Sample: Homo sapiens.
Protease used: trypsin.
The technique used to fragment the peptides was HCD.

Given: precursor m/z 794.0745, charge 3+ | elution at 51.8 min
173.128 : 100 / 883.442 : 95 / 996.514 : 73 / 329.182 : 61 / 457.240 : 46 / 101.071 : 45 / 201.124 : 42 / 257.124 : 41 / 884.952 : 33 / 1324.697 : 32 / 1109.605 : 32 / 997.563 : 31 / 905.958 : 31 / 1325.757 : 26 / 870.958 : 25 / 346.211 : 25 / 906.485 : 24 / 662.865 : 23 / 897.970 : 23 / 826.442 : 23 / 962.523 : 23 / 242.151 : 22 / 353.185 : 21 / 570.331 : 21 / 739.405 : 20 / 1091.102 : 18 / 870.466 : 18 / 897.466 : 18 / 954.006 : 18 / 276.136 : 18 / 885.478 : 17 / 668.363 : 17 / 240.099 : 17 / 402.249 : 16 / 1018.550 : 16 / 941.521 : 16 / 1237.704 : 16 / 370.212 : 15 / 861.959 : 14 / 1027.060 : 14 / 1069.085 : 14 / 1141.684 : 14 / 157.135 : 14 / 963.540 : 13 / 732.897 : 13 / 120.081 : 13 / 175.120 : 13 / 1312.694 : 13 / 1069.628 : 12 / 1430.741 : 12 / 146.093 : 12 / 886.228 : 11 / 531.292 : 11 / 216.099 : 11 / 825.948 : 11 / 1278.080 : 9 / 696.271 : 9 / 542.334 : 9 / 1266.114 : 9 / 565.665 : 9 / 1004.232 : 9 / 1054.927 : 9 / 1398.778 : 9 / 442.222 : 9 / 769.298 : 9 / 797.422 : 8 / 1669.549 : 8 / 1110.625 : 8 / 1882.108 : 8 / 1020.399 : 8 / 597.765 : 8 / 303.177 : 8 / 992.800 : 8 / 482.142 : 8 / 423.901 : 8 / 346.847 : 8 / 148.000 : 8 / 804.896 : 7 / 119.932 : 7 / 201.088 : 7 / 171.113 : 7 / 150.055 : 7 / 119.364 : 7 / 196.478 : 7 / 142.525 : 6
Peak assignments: y1 = 175.120; y2 = 303.177; y3 = 402.249; y4 = 531.292; y8 = 883.442; y8++ = 442.222; y9 = 996.514; y10 = 1109.605; y16++ = 905.958; b2 = 201.124; b3 = 329.182; b4 = 457.240; b5 = 570.331; a2 = 173.128; a5 = 542.334; internal GSA = 216.099; internal LQQ = 370.212; immonium Q = 101.071
Putative peptide: SLQQLAEERSQ[+0.9840]LLGSAHEVQR
Assignment confidence: 55%
Alternative assignments: SLQQLAEER[+0.9840]SQLLGSAHEVQR (40%)
These differ only in where the modification sits.
Organism: Homo sapiens | Neutral mass: 2379.202 Da